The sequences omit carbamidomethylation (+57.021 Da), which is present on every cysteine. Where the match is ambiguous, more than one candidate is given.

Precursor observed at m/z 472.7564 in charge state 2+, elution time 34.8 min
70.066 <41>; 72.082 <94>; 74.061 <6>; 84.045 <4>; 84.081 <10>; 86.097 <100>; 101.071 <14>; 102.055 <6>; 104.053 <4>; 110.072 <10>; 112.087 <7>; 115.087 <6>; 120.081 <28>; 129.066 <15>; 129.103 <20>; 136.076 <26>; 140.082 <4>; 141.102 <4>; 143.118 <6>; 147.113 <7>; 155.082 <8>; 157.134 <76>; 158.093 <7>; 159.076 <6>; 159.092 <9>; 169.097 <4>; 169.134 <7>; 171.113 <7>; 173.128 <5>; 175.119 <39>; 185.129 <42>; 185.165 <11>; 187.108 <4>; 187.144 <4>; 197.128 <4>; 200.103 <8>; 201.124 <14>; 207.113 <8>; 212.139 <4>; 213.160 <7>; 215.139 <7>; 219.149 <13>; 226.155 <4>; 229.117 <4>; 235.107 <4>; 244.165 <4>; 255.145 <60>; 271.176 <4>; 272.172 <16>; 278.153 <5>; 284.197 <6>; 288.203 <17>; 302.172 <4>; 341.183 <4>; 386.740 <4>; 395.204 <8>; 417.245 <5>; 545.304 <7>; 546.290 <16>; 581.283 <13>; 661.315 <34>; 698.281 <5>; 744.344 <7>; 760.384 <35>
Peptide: ALVDEELR (prob. 0.50); or ALVDEEIR (prob. 0.50)
Observed mass: 943.498 Da
Annotated peaks under the best match: imm(V) (72.082), imm(E-H2O) (84.045), imm(L/I) (86.097), imm(E) (102.055), imm(R-NH3) (112.087), a(2)+ (157.134), y(1)-NH3+ (158.093), y(1)+ (175.119), b(2)+ (185.129), int(LV-CO) (185.165), int(LV) (213.160), y(2)-NH3+ (271.176), b(3)+ (284.197), y(2)+ (288.203), y(3)+ (417.245), y(4)+ (546.290), y(5)+ (661.315), y(6)+ (760.384)
Probable co-eluting peptide: GAAYWYGR/2 at m/z 472.23, with b(2)+ (129.066), b(3)+ (200.103), y(3)+ (395.204), y(4)+ (581.283), y(5)+ (744.344)

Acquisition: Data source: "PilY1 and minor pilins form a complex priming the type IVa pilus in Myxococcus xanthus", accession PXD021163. Species of origin: Myxococcus xanthus DK 1622. The digest was prepared with trypsin. The instrument in this experiment was Q Exactive.